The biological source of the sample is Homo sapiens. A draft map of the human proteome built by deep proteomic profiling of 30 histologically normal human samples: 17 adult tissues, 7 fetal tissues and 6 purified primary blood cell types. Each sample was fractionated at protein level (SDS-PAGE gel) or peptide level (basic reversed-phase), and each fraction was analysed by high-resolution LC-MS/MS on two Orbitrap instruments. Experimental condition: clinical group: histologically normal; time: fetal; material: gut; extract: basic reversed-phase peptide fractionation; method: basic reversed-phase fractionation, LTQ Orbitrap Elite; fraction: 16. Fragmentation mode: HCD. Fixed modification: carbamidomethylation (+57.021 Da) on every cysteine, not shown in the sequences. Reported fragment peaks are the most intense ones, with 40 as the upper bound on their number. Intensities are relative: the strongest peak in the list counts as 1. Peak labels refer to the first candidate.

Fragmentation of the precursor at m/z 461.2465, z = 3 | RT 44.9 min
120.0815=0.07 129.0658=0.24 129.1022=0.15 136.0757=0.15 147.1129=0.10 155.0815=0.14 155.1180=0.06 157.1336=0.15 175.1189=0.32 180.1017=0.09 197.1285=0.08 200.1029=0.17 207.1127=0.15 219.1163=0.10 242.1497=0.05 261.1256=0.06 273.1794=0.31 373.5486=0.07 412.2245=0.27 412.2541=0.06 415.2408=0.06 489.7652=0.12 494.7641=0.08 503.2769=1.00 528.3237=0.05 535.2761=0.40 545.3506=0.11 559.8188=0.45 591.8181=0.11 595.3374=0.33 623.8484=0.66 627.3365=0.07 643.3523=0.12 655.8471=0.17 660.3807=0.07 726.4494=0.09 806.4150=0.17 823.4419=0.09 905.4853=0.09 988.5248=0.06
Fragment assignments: 175.1189: y1 +R | 545.3506: y4 +ITR | 273.1794: y4++ | 660.3807: y5 +D | 823.4419: y6 +Y | 412.2245: y6++ | 535.2761: y8++ +M(ox)V | 591.8181: y9++ +L | 627.3365: y10++ +A | 655.8471: y11++ +G | 129.0658: b2 +AG | 200.1029: b3 +A | 415.2408: y3-NH3 | 528.3237: y4-NH3 | 643.3523: y5-NH3 | 806.4150: y6-NH3 | 905.4853: y7-NH3 | 503.2769: y8-CH4SO++ | 559.8188: y9-CH4SO++ | 595.3374: y10-CH4SO++ | 623.8484: y11-CH4SO++ | 242.1497: internal GAL | 261.1256: internal LM(ox) | 136.0757: immonium Y
Call: AGALM(ox)VYDITRR (99%)
Mods: oxidation on M5; Monoisotopic mass: 1380.7184 Da; Precursor mass error: -0.5 ppm; Bond coverage: 8 of 11; Species: Homo sapiens; Neutral mass: 1380.718 Da; Order not shown by the fragments: M5-V6, I9-R11